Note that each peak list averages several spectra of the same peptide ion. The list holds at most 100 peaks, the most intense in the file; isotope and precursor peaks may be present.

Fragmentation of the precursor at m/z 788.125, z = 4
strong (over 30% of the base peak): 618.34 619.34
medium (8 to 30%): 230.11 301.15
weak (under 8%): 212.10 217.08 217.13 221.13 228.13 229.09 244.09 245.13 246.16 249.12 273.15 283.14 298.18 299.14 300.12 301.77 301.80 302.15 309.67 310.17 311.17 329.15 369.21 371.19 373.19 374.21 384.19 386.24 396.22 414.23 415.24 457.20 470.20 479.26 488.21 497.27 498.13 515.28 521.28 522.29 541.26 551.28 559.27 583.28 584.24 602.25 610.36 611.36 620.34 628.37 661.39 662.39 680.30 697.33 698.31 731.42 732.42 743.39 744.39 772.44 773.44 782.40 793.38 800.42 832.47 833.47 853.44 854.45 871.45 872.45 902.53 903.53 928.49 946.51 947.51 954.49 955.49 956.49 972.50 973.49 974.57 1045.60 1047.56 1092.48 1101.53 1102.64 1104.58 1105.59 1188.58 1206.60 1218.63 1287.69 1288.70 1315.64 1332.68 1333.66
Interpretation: TGAALTLDGATFSSET[+79.9663]TLNNGTNTIPFQAR
ID confidence: very low
Other contenders: TGAALTLDGATFSS[+79.9663]ETTLNNGTNTIPFQAR (very low); TGAALTLDGATFSSETT[+79.9663]LNNGTNTIPFQAR (very low); TGAALTLDGATFS[+79.9663]SETTLNNGTNTIPFQAR (very low)
Too few site-determining ions to place the modification firmly.
From protein: Type-1 fimbrial protein, A chain (fimA, P04128)
Peaks accounted for under the best match:
- 212.10: b3-18
- 217.08: SE internal
- 217.13: PF-28 internal
- 221.13: TF-28 internal
- 228.13: LN internal
- 229.09: NN internal
- 230.11: b3
- 244.09: DGA internal
- 245.13: PF internal
- 246.16: y2
- 249.12: TF internal
- 273.15: a4
- 283.14: b4-18
- 301.15: b4
- 302.15: b4 M+1
- 309.67: y5(2+)
- 310.17: y5(2+) M+1
- 373.19: PFQ internal
- 374.21: y3
- 386.24: a5
- 396.22: b5-18
- 414.23: b5
- 415.24: b5 M+1
- 497.27: b6-18
- 515.28: b6
- 521.28: y4
- 522.29: y4 M+1
- 610.36: b7-18
- 611.36: b7-18 M+1
- 618.34: y5
- 619.34: y5 M+1
- 620.34: y5 M+2
- 628.37: b7
- 731.42: y6
- 732.42: y6 M+1
- 743.39: b8
- 744.39: b8 M+1
- 782.40: b9-18
- 800.42: b9
- 832.47: y7
- 833.47: y7 M+1
- 853.44: b10-18
- 854.45: b10-18 M+1
- 871.45: b10
- 872.45: b10 M+1
- 928.49: y8-18
- 946.51: y8
- 947.51: y8 M+1
- 954.49: b11-18
- 955.49: b11-18 M+1
- 956.49: b11-18 M+2
- 972.50: b11
- 973.49: b11 M+1
- 1047.56: y9
- 1104.58: y10
- 1105.59: y10 M+1
- 1188.58: b13-18
- 1206.60: b13
- 1218.63: y11
- 1315.64: y12-17

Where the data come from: In terms of species, the sample is from Escherichia coli. The fragmentation method was HCD.